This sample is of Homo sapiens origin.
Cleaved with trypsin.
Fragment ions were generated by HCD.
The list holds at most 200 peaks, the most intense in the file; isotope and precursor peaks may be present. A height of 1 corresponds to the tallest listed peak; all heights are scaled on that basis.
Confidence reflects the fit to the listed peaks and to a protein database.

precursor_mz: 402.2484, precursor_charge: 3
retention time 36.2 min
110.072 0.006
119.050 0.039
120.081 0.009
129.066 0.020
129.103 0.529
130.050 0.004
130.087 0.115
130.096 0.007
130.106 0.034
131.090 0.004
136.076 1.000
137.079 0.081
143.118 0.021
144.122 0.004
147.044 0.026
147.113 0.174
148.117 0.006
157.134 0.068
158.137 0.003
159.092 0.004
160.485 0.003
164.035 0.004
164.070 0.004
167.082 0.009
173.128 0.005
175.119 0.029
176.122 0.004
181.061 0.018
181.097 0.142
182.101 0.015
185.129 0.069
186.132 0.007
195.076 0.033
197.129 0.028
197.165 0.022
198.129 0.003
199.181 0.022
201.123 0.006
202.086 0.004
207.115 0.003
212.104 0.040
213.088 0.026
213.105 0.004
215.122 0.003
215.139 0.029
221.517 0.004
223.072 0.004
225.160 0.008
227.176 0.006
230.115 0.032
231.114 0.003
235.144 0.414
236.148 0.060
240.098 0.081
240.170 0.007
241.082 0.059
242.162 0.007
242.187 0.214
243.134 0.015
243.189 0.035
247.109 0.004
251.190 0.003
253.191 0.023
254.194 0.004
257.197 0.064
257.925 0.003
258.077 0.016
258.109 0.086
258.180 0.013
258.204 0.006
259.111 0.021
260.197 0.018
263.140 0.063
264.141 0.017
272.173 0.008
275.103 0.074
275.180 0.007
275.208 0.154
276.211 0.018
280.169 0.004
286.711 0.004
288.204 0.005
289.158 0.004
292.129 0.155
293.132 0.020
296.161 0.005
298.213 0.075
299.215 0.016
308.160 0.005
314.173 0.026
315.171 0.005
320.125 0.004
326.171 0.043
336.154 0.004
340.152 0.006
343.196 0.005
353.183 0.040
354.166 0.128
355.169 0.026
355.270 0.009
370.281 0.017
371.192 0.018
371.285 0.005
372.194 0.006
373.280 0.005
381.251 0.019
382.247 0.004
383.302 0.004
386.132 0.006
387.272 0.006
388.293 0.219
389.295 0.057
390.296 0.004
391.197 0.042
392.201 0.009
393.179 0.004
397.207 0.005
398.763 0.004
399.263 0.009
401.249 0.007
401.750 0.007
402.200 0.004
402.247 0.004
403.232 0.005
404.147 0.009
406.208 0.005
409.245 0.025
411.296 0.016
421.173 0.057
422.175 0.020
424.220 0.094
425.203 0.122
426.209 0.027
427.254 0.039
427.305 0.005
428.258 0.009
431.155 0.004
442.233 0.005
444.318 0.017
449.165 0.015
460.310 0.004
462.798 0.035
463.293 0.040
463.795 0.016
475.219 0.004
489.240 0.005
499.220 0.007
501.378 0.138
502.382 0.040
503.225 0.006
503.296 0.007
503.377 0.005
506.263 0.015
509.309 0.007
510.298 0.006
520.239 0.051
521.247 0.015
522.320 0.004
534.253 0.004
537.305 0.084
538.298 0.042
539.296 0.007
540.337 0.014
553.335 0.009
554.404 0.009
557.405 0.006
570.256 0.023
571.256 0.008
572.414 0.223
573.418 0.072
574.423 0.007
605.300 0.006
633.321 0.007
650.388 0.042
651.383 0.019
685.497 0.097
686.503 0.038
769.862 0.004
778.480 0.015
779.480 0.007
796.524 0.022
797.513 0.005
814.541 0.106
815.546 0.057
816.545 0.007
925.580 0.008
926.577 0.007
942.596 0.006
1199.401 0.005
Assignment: VYQEIAILKK - very high, 99%
Monoisotopic mass: 1203.7227 Da | Precursor mass error: +0.5 ppm | Explained intensity: 74% | Bonds covered: 9 of 9 | Observed mass: 1203.723 Da | Residues the ladder does not order: none
Labelled peaks:
  136.076 imm. Y
  129.103 y1-H2O
  235.144 a2
  572.414 y5
  388.293 y3
  242.187 int LK
  147.113 y1
  292.129 int YQ
  275.208 y2
  501.378 y4
  130.087 y1-NH3
  814.541 y7
  685.497 y6
  258.109 int QE
  137.079 imm. Y 13C
  240.098 int QE-H2O
  298.213 int IAI
  573.418 y5 13C
  185.129 int IA
  157.134 int IA-CO
  257.197 y2-H2O
  263.140 b2
  236.148 a2 13C
  421.173 int YQE
  815.546 y7 13C
  389.295 y3 13C
  520.239 b4
  391.197 b3
  502.382 y4 13C
  353.183 int QEI-H2O
  463.293 y8-NH3^2+
  427.254 int EIAI
  686.503 y6 13C
  462.798 y8-H2O^2+
  243.189 int LK 13C
  230.115 int QE-CO
  215.139 int EI-CO
  314.173 int EIA
  796.524 y7-H2O
  199.181 int IL-CO
  259.111 int QE 13C
  293.132 int YQ 13C
  422.175 int YQE 13C
  371.192 int QEI
  276.211 y2 13C
  264.141 b2 13C
  370.281 y3-H2O
  411.296 int IAIL
  463.795 y8-NH3^2+ 13C
  299.215 int IAI 13C
  243.134 int EI
  521.247 b4 13C
  258.180 y2-NH3
  355.270 int ILK
  428.258 int EIAI 13C
  553.335 y9^2+
  392.201 b3 13C
  399.263 y7-NH3^2+
  925.580 y8-NH3
  633.321 b5
  574.423 y5 13C2
  926.577 y8-NH3 13C
  816.545 y7 13C2
  186.132 int IA 13C
  227.176 int IL
  942.596 y8
  148.117 y1 13C
  372.194 int QEI 13C
  797.513 y7-NH3
  296.161 int EIA-H2O
  371.285 y3-H2O 13C
  442.233 int QEIA
  402.247 p^3+
  390.296 y3 13C2
  286.711 y5^2+
  131.090 y1-NH3 13C
  251.190 y4^2+
  158.137 int IA-CO 13C